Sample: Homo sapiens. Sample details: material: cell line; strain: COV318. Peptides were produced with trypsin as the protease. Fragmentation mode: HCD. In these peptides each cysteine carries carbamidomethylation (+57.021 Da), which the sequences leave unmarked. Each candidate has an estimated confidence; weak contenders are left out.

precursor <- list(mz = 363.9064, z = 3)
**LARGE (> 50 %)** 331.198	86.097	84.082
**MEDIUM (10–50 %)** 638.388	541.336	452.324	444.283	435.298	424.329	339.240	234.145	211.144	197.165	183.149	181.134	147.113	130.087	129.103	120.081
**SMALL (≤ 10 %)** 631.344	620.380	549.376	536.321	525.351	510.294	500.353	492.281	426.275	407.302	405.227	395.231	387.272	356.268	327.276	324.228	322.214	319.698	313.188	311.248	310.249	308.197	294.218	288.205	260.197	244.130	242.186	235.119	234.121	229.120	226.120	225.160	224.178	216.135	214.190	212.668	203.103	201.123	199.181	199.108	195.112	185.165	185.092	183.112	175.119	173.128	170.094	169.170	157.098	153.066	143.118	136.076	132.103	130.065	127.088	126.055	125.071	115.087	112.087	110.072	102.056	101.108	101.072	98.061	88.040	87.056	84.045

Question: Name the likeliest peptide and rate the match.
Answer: KIPIPPLPSK
Posterior probability: 99%

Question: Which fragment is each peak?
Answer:
  331.198 y3
  86.097 L/I immonium
  84.082 K-NH3 immonium
  129.103 y1-H2O
  452.324 b4
  541.336 y5
  147.113 y1
  234.145 y2
  211.144 int IP
  183.149 int IP-CO
  424.329 a4
  638.388 y6
  435.298 b4-NH3
  130.087 y1-NH3
  339.240 b3
  444.283 y4
  313.188 y3-H2O
  185.092 int PS
  242.186 b2
  322.214 b3-NH3
  549.376 b5
  308.197 int PIP
  216.135 y2-H2O
  214.190 a2
  224.178 b2-H2O
  157.098 y3-H2O++
  324.228 int IPI
  311.248 a3
  101.108 a1
  319.698 y6++
  492.281 int PPLPS
  225.160 b2-NH3
  195.112 int PP
  426.275 y4-H2O
  620.380 y6-H2O
  395.231 int PLPS

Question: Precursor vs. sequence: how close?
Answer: The computed m/z is 363.9059; the error is therefore +1.5 ppm.

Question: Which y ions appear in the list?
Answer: y1, y2, y3, y4, y5 and y6.